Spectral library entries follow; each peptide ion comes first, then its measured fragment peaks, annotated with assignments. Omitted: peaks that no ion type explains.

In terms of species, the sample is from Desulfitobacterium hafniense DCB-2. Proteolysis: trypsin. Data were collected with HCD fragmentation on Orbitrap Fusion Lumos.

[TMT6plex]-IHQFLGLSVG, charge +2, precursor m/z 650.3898
	101.072(17) (immonium Q)
	110.072(10) (immonium H)
	120.082(26) (immonium F)
	230.171(21) (cleaved tag)
	240.136(11) (int(GLS-H2O))
	258.146(10) (int(GLS))
	315.261(19) (a1)
	343.256(29) (b1)
	434.769(13) (b5(2+))
	452.320(11) (a2)
	463.280(53) (b6(2+))
	480.316(100) (b2)
	608.376(55) (b3)
	755.445(41) (b4)
	868.529(17) (b5)
	925.552(36) (b6)
Conf.: secure